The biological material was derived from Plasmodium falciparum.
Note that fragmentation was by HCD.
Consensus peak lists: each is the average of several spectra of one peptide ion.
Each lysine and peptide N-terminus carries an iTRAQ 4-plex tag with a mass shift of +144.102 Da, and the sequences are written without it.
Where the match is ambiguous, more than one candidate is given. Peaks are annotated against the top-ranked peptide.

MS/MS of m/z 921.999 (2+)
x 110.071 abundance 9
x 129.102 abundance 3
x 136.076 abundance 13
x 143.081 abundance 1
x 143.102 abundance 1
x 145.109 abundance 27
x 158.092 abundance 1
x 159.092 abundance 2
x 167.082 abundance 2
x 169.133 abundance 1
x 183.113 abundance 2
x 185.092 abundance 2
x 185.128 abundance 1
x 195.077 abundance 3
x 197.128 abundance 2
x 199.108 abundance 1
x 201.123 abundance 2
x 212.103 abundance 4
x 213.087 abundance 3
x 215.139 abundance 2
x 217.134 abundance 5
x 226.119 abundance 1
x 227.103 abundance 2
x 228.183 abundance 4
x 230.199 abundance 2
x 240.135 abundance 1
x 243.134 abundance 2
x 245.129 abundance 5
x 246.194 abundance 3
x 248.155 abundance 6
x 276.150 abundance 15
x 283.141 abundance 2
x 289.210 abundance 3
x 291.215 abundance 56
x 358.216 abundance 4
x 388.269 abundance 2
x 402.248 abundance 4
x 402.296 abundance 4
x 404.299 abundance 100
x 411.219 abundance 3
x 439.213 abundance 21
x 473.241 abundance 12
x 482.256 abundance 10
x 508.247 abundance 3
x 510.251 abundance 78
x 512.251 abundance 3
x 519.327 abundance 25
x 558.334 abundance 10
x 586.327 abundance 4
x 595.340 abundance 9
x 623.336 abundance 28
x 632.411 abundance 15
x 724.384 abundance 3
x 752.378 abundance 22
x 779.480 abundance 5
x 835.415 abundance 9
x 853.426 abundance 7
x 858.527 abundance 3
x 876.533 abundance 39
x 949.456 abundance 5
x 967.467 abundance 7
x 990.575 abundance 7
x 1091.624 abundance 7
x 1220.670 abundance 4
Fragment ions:
291.215 → y1+ +K
404.299 → y2+ +L
519.327 → y3+ +D
632.411 → y4+ +L
779.480 → y5+ +F
876.533 → y6+ +P
990.575 → y7+ +N
1091.624 → y8+ +T
1220.670 → y9+ +E
276.150 → b1+ +M
439.213 → b2+ +Y
510.251 → b3+ +A
623.336 → b4+ +L
752.378 → b5+ +E
853.426 → b6+ +T
967.467 → b7+ +N
858.527 → y6-H2O+
835.415 → b6-H2O+
949.456 → b7-H2O+
248.155 → a1+
411.219 → a2+
482.256 → a3+
595.340 → a4+
724.384 → a5+
185.128 → internal-AL
212.103 → internal-NP
215.139 → internal-LE-CO
217.134 → internal-PF-CO
243.134 → internal-LE
245.129 → internal-PF
358.216 → internal-PFL
473.241 → internal-PFLD
586.327 → internal-PFLDL
136.076 → Imm-Y
145.109 → tag ion
Call: MYALETNPFLDLK [near certain, 99%]
Molecular formula: C80[13C]6H135N17[15N]2O23S